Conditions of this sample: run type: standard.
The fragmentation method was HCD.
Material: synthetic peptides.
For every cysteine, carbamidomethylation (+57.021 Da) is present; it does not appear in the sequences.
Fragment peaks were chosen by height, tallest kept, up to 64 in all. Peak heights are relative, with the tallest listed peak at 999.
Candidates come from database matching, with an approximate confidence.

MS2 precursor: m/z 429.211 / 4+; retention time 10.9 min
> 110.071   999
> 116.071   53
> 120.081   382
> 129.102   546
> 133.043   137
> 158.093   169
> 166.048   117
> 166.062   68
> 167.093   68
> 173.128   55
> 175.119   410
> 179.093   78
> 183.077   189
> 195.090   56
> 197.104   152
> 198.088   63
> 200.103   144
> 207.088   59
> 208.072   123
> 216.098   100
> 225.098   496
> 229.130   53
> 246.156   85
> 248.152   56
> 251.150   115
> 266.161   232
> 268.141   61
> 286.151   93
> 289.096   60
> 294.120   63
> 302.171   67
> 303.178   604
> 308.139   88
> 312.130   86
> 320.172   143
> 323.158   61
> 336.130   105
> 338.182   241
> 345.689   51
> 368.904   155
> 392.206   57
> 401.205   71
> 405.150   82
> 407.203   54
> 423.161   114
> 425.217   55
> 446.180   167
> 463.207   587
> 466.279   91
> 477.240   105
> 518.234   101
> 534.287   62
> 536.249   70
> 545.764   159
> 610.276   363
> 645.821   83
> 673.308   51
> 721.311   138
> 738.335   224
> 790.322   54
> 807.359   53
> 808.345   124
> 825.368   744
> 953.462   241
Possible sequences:
1. AQSHSLHKSQFCGAR, 99%
Formula: C71H112N26O22S
Monoisotopic mass: 1712.8165 Da
Intensity explained: 76%
Cleavages seen: 11 of 14
Neutral mass: 1712.815 Da
Assigned peaks: imm. H (110.071); imm. F (120.081); imm. C(cam) (133.043); y1-NH3 (158.093); y1 (175.119); b2-NH3 (183.077); int(SH-CO) (197.104); int(QS-H2O) (198.088); b2 (200.103); int(SH-H2O) (207.088); int(QS) (216.098); int(SH) (225.098); y2-NH3 (229.130); y2 (246.156); int(LH) (251.150); int(HK) (266.161); y3-NH3 (286.151); int(CGA) (289.096); int(SHS-H2O) (294.120); y3 (303.178); int(SHS) (312.130); int(HSL-H2O) (320.172); int(HSL) (338.182); int(SHSL) (425.217); y4-NH3 (446.180); y4 (463.207); int(SLHK) (466.279); y8²⁺ (477.240); y9²⁺ (545.764); y5 (610.276); y11²⁺ (645.821); y6-NH3 (721.311); y6 (738.335); y7-H2O (807.359); y7-NH3 (808.345); y7 (825.368); y8 (953.462)